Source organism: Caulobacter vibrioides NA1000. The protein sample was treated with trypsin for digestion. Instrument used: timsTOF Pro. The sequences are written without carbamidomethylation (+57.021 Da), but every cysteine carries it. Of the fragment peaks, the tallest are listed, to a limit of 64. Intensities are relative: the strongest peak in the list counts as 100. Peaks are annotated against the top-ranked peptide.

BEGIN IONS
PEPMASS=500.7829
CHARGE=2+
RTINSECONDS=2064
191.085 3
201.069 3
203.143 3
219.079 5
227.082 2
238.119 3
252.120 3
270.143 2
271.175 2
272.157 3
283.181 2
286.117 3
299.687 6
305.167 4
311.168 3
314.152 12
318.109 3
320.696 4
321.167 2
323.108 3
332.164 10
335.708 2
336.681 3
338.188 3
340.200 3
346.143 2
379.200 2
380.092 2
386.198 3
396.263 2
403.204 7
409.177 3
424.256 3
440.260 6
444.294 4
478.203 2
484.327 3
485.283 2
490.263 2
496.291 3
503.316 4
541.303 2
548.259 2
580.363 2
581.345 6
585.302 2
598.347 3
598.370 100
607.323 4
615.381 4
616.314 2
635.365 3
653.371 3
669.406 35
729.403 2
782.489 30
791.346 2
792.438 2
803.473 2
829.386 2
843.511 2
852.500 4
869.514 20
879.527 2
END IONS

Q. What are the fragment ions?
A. y4 (444.294) | y6 +PG (598.370) | y6++ (299.687) | y7 +A (669.406) | y8 +L (782.489) | y9 +S (869.514) | b2 +MS (219.079) | b3 +L (332.164) | b4 +A (403.204) | y2-NH3 (271.175) | y6-NH3 (581.345) | y9-NH3 (852.500) | b2-H2O (201.069) | b3-H2O (314.152) | a2 (191.085) | internal PGGVL (424.256)

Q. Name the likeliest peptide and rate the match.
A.
1. MSLAPGGVLR (near certain, 99%)

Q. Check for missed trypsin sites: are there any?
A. No missed cleavages.

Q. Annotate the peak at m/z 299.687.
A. m/z 299.687 is assigned as y6++, that is, the last 6 residues (PGGVLR), charge 2+.

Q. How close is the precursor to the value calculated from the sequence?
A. Against the calculated m/z of 500.7840, the error is -2.3 ppm.